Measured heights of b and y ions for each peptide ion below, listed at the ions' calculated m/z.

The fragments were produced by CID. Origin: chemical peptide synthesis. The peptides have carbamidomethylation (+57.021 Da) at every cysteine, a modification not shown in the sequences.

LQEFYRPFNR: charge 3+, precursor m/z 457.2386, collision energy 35
145.085 1 y2++
175.119 20 y1
218.619 1 y3++
242.150 581 b2
267.145 9 y4++
289.162 5 y2
345.196 67 y5++
371.193 113 b3
419.216 244 b6++
426.727 127 y6++
436.230 20 y3
518.261 17 b4
533.283 105 y4
541.277 8 b8++
598.298 21 b9++
628.812 999 y9++
681.324 6 b5
689.384 1 y5
837.425 3 b6

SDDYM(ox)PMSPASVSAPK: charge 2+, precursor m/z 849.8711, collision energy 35
244.166 15 y2
315.203 14 y3
318.093 18 b3
378.716 3 y8++
402.235 48 y4
422.232 1 y9++
481.157 36 b4
501.303 32 y5
536.279 25 y11++
588.335 27 y6
609.797 227 y12++
628.192 410 b5
659.372 8 y7
691.328 50 y13++
725.245 6 b6
748.842 14 y14++
756.425 252 y8
806.355 11 y15++
843.457 113 y9
856.285 6 b7
943.317 103 b8
974.498 15 y10
1040.370 3 b9
1071.550 999 y11
1111.407 25 b10
1198.439 29 b11
1218.586 73 y12
1297.508 44 b12
1381.649 2 y13
1384.540 16 b13
1455.577 68 b14
1552.629 6 b15

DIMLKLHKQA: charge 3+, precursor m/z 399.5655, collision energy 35
173.608 8 y3++
218.114 75 y2
229.118 999 b2
242.137 72 y4++
298.679 51 y5++
301.173 6 b5++
346.208 152 y3
357.715 13 b6++
360.159 122 b3
362.727 401 y6++
426.244 30 b7++
473.243 31 b4
490.292 53 b8++
541.331 119 y9++
554.321 167 b9++
596.352 155 y5
601.338 15 b5
714.422 10 b6
724.446 103 y6
837.531 20 y7
851.481 2 b7
979.576 1 b8

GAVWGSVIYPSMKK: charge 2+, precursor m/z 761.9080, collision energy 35
228.134 16 b3
275.208 42 y2
406.248 30 y3
414.214 108 b4
471.235 88 b5
483.278 19 y8++
493.280 53 y4
526.794 40 y9++
555.305 69 y10++
558.267 69 b6
590.333 660 y5
648.344 648 y11++
657.336 139 b7
688.855 81 b13++
697.879 304 y12++
733.397 181 y13++
753.396 999 y6
770.420 58 b8
866.480 603 y7
933.483 95 b9
965.549 151 y8
1030.536 9 b10
1052.581 186 y9
1109.602 577 y10
1117.568 4 b11
1248.608 31 b12
1295.682 173 y11
1376.703 30 b13
1394.750 34 y12